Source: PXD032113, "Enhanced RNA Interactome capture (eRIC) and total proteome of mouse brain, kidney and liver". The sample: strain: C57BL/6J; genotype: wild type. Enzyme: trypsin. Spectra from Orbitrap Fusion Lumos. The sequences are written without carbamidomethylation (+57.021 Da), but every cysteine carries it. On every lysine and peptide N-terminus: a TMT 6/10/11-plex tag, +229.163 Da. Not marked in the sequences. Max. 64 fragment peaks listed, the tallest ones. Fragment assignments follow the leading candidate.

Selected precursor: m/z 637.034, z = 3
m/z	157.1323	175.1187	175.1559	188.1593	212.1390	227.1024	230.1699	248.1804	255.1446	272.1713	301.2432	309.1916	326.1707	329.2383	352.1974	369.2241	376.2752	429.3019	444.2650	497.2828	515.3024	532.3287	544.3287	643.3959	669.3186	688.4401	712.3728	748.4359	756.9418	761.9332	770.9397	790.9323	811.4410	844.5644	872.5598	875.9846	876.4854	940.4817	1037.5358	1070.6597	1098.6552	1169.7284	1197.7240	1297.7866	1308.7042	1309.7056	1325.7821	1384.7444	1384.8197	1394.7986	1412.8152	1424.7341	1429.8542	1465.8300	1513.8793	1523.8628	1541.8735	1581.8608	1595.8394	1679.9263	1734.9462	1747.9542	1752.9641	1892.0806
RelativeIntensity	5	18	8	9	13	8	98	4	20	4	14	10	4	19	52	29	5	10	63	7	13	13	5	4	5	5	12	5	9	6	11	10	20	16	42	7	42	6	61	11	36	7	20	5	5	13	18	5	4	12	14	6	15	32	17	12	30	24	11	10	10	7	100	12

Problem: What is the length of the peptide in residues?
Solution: Length: 13 residues.

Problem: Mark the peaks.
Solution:
y1 +R 175.12
y2 +P 272.17
y3 +P 369.22
y4 +Q 497.28
y6 +QS 712.37
y7 +V 811.44
y8 +E 940.48
y9 +P 1037.54
y10 +K 1394.80
y11 +A 1465.83
y12 2+ +D 790.93
b1 +V 329.24
b2 +D 444.27
b3 +A 515.30
b4 +K 872.56
b6 +PE 1098.66
b7 +V 1197.72
b8 +Q 1325.78
b9 +S 1412.82
b10 2+ +Q 770.94
y2-NH3 255.14
y3-NH3 352.20
b10-H2O 2+ 761.93
a1 301.24
a4 844.56
a6 1070.66
a7 1169.73
a8 1297.79
a9 1384.82
int PE 227.10
int PEV 326.17
int AK 429.30
int DAK 544.33
int PEVQSQ 669.32
intact tag 230.17

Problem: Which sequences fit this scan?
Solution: VDAKPEVQSQPPR
Probability: 0.99

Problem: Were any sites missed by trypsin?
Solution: There are none.

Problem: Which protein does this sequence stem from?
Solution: Ras GTPase-activating protein-binding protein 2 (G3bp2, P97379), residues 278 to 290.

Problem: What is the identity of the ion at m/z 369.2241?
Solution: The ion y3 gives the peak at m/z 369.2241; it corresponds to the last 3 residues (PPR), charge 1+.